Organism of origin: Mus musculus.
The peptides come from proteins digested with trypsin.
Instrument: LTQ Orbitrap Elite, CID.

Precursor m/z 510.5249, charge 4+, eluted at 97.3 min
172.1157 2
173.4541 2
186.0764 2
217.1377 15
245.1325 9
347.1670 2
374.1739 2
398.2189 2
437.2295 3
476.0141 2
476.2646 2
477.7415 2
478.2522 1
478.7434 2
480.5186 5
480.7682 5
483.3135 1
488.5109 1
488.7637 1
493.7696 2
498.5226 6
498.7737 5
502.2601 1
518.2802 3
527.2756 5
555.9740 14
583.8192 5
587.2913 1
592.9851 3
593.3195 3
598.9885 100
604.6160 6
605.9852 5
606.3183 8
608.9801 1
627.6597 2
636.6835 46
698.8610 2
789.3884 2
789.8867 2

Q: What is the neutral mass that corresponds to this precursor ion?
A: Applying (m/z − 1.00728) × 4 yields 2038.070 Da.

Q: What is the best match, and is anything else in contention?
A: MLELRTEIVSLHAQQDR (99%)

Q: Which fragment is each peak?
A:
- y8^2, 477.74
- y9^2, 527.28
- y10^2, 583.82
- y12^2, 698.86
- y13^3, 518.28
- y14^3, 555.97
- y15^3, 598.99
- y16^3, 636.68
- b2, 245.13
- b3, 374.17
- b7^2, 437.23
- b8^2, 493.77
- a2, 217.14

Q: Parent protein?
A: Mitochondrial calcium uniporter regulator 1 (Mcur1, Q9CXD6), residues 274 to 290.

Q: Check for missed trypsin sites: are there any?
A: The missed-cleavage count is 1, with no cut after R5.

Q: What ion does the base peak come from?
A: m/z 598.9885 is labelled y15^3, which refers to the last 15 residues (ELRTEIVSLHAQQDR), charge 3+.